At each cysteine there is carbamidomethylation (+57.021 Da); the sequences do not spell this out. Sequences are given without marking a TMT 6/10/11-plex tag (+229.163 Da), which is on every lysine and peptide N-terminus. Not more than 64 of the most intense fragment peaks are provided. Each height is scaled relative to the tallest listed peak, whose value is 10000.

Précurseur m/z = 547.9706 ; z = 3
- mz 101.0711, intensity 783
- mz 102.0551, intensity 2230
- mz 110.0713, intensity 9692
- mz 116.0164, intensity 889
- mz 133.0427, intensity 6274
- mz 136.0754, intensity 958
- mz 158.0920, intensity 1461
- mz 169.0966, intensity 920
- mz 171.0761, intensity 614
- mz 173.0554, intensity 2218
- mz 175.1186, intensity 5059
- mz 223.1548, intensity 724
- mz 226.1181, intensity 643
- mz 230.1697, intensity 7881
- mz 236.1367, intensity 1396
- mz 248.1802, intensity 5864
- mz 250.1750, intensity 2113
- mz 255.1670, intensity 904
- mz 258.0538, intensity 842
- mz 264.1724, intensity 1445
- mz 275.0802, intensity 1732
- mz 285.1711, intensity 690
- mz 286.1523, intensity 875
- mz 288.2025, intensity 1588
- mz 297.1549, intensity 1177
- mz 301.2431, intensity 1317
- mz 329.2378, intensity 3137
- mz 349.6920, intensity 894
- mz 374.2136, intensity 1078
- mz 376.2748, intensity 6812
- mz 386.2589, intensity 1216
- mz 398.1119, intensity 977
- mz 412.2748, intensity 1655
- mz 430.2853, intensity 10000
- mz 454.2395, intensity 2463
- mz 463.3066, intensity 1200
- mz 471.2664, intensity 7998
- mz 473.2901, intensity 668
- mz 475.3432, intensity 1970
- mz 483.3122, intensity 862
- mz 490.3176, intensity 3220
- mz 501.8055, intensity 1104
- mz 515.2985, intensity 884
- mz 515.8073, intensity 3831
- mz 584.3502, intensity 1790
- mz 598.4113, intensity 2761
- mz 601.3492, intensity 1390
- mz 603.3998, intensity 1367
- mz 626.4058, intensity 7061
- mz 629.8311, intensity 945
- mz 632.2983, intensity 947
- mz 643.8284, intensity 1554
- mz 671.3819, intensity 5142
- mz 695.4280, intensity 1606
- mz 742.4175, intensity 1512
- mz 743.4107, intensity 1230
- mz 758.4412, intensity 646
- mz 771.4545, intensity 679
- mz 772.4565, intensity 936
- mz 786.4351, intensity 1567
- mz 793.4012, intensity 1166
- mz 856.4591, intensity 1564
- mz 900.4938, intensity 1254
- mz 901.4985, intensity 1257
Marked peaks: 175.12 [y1 +R], 374.21 [y3 +AQ], 471.27 [y4 +P], 236.14 [y4++], 584.35 [y5 +L], 671.38 [y6 +S], 742.42 [y7 +A], 856.46 [y8 +N], 329.24 [b1 +V], 430.29 [b2 +T], 626.41 [b4 +PV], 786.44 [b5 +C], 158.09 [y1-NH3], 286.15 [y2-NH3], 454.24 [y4-NH3], 412.27 [b2-H2O], 301.24 [a1], 598.41 [a4], 758.44 [a5], 297.15 [int(PAQ)], 101.07 [immonium Q], 133.04 [immonium C(cam)], 230.17 [whole tag]
Proposed peptides:
* VTPVCNASLPAQR [0.99]
Formula: C67[13C]4H121N20[15N]O21S
Calculated mass: 1640.8871 Da
Mass error: +1.7 ppm
Matched intensity: 51%
Backbone bonds with an ion: 10 of 12
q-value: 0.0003
Protein match: C-type mannose receptor 2 (Mrc2, Q64449)
Likely interfering peptide: GVSQAVEHINK [z=3] - 376.27 [y1], 386.26 [b2], 473.29 [b3], 490.32 [y2], 601.35 [b4], 603.40 [y3], 771.45 [b6], 900.49 [b7]

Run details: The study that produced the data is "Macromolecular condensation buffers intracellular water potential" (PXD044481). Source organism: Mus musculus. Sample conditions: material: primary lung fibroblasts; tmt channels: control, hypoosmotic, hyperosmotic, low temperature, high temperature (duplicates) mixed in one run. Digestion protease: trypsin. Instrument: Q Exactive; fragmentation: HCD.